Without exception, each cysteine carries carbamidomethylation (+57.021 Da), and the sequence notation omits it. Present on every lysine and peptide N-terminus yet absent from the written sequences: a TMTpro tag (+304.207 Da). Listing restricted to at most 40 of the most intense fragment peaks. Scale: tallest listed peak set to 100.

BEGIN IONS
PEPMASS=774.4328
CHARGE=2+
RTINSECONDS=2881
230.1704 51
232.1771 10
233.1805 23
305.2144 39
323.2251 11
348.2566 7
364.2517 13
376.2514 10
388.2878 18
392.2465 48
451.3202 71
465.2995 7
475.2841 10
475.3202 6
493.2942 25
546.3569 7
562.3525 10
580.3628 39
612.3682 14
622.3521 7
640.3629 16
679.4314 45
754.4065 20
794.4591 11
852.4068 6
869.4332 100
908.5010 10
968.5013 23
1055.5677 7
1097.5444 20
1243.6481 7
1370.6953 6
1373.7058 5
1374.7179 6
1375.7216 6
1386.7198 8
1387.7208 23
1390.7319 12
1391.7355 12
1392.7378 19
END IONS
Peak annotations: 451.32 [y1], 580.36 [y2], 679.43 [y3], 794.46 [y4], 908.50 [y5], 1055.57 [y6], 392.25 [b1], 493.29 [b2], 640.36 [b3], 754.41 [b4], 869.43 [b5], 968.50 [b6], 1097.54 [b7], 562.35 [y2-H2O], 475.28 [b2-H2O], 622.35 [b3-H2O], 852.41 [b5-NH3], 364.25 [a1], 465.30 [a2], 612.37 [a3], 305.21 [tag ion]
Best hit: STFNDVEK - 99%
Molecular formula: C56[13C]14H112N12[15N]4O22 | Error: +1.4 ppm | Explained intensity: 69% | Bonds covered: 7 of 7 | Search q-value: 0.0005 | From protein: Activity-dependent neuroprotector homeobox protein (Adnp, Q9Z103) | Measured neutral mass: 1546.851 Da | Residues whose order the peaks leave open: none

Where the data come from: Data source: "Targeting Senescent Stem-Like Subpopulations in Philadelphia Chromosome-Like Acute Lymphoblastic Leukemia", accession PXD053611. Organism(s): Mus musculus. Sample details: run type: fraction series; material: leukemia cells from xenograft; health: CRLF2-rearranged Ph-like B-cell acute lymphoblastic leukemia; treatment: ruxolitinib in vivo; extract: TiO2 phosphopeptide enrichment; mixed channels: ruxolitinib 0, 3, 7, 28, 56 days in two xenograft models; fraction: 18. The protease here was trypsin. MS2 spectra: HCD, acquired on Q Exactive HF.